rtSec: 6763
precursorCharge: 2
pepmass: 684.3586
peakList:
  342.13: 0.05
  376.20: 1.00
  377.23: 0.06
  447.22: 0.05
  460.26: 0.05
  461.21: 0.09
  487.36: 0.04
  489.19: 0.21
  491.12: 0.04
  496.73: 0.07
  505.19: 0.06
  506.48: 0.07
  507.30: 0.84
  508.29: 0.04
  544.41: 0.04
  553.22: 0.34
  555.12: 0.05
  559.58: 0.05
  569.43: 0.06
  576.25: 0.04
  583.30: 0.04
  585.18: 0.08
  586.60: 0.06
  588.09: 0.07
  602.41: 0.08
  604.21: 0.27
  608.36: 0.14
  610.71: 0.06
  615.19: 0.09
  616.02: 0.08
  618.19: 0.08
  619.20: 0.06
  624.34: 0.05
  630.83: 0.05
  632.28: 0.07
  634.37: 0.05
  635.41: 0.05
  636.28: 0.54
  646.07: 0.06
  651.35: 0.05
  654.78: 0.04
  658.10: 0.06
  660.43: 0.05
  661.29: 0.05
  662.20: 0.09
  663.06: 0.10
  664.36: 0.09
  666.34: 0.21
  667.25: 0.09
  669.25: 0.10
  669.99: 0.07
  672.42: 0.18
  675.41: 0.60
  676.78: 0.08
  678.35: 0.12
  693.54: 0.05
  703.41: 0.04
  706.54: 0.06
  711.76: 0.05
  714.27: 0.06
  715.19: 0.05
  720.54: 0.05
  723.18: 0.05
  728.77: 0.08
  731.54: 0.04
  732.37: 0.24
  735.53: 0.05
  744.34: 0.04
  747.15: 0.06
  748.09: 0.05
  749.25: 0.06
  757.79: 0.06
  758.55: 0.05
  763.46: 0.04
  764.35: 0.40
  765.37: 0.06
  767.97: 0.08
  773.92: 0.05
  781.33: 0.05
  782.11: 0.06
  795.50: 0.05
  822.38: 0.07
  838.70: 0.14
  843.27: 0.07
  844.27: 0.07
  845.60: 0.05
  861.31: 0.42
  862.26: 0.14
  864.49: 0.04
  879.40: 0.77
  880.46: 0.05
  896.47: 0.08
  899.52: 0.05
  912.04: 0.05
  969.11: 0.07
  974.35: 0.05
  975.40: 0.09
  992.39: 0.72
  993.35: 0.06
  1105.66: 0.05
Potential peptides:
1) FDILDQEMK[TMT6plex] (almost certain, 99%)
Modifications: a TMT 6/10/11-plex tag on K9 | Chemical formula: C58[13C]4H99N12[15N]O19S | Bond coverage: 6 of 8 | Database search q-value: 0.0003 | Protein: Spectrin beta chain, erythrocytic (SPTB, P11277) | Residues: 890-898 | Observed mass: 1366.703 Da | Order not shown by the fragments: F1-D2
Peak annotations: 376.20 (y1) | 377.23 (y1 isotope) | 461.21 (a4) | 489.19 (b4 or y2-H2O) | 507.30 (y2) | 508.29 (y2 isotope) | 553.22 (y7²⁺) | 604.21 (b5) | 618.19 (y3-H2O) | 636.28 (y3) | 675.41 (p-H2O²⁺) | 714.27 (b6-H2O) | 732.37 (b6) | 764.35 (y4) | 765.37 (y4 isotope) | 843.27 (b7-H2O) | 844.27 (b7-NH3) | 861.31 (b7) | 862.26 (b7 isotope) | 879.40 (y5) | 880.46 (y5 isotope) | 974.35 (b8-H2O) | 975.40 (b8-NH3 or y6-NH3) | 992.39 (y6 or b8)

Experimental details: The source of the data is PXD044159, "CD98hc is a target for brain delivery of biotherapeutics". Taxon: Homo sapiens. The peptides result from digestion with trypsin. The fragmentation method was CID, and the measurements were made on Orbitrap Fusion. Fragment tolerance: 0.5 m/z.